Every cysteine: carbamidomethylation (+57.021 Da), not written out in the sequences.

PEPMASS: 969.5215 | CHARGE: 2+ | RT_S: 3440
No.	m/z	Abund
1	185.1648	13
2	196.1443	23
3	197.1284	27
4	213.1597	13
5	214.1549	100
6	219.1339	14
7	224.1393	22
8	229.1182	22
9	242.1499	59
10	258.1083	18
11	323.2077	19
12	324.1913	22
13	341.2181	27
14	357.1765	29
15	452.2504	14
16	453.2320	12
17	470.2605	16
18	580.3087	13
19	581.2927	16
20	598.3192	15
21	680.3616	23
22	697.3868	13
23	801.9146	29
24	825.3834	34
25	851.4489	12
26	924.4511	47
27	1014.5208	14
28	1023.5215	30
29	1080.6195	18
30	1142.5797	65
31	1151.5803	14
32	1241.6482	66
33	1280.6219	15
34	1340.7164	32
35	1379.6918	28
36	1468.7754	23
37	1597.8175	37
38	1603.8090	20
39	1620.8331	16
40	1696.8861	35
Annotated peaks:
  214.1549 a2
  1241.6482 y12
  1142.5797 y11
  242.1499 b2
  1597.8175 y15
  1696.8861 y16
  1340.7164 y13
  801.9146 b15-H2O(2+)
  357.1765 int(VEQ)
  341.2181 b3
  680.3616 b6-NH3
  1468.7754 y14
  324.1913 b3-NH3
  224.1393 b2-H2O
  229.1182 int(VE)
  1603.8090 b15-NH3
  323.2077 b3-H2O
  1080.6195 b10
  258.1083 int(EQ)
  581.2927 b5-NH3
  1620.8331 b15
  470.2605 b4
  598.3192 b5
  1014.5208 y9
  219.1339 y2
  452.2504 b4-H2O
  185.1648 int(IV-CO)
  213.1597 int(IV)
  580.3087 b5-H2O
  697.3868 b6
  453.2320 b4-NH3
  851.4489 b16-H2O(2+)
Interpretation: QIVEQVVGARPNEAEVLS
Estimated confidence: 99%
Also possible: nothing close
Theoretical neutral mass: 1937.0218 Da | Precursor error: +3.4 ppm | Share of listed intensity explained: 79% | Bond coverage: 10 of 17 | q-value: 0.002 | Measured neutral mass: 1937.028 Da | Specificity: one end was not made by the enzyme | Order taken from the database: Q1-I2, G8-A9, P11-E15, L17-S18

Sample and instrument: This one is from Doryteuthis pealeii. Proteolysis was carried out with trypsin. Acquisition details: instrument Orbitrap Exploris 480, fragmentation HCD.